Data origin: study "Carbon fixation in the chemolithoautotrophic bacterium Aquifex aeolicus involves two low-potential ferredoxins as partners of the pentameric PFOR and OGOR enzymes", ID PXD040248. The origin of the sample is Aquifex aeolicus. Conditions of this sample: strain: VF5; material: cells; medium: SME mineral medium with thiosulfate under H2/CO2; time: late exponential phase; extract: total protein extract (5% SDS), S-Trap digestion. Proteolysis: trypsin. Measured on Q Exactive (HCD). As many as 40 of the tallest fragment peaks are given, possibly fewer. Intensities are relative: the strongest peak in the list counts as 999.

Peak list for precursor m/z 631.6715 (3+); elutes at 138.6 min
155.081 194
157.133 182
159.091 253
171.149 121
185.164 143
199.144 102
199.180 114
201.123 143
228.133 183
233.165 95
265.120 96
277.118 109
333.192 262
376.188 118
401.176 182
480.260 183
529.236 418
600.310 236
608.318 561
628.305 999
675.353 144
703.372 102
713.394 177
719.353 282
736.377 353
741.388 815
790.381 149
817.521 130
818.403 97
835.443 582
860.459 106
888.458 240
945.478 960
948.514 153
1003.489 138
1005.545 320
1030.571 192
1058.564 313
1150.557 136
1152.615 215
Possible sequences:
* REDQVLFGIVQGAFWK (high, 99%)
Calculated mass: 1891.9945 Da
Precursor mass error: -0.9 ppm
Intensity explained: 77%
Source protein: Queuine tRNA-ribosyltransferase (tgt, O67331)
Precursor neutral mass: 1891.993 Da
Labelled peaks:
155.081 194 ?
157.133 182 ?
159.091 253 immonium W
171.149 121 ?
185.164 143 ?
199.144 102 ?
199.180 114 ?
201.123 143 ?
228.133 183 internal QV
233.165 95 ?
265.120 96 b(4)^2+
277.118 109 ?
333.192 262 y(2)
376.188 118 ?
401.176 182 b(3)
480.260 183 y(3)
529.236 418 b(4)
600.310 236 a(5)
608.318 561 y(5)
628.305 999 b(5)
675.353 144 ?
703.372 102 ?
713.394 177 a(6)
719.353 282 y(6)-NH3
736.377 353 y(6)
741.388 815 b(6)
790.381 149 ?
817.521 130 ?
818.403 97 ?
835.443 582 y(7)
860.459 106 a(7)
888.458 240 b(7)
945.478 960 b(8)
948.514 153 ?
1003.489 138 ?
1005.545 320 y(9)
1030.571 192 a(9)
1058.564 313 b(9)
1150.557 136 ?
1152.615 215 y(10)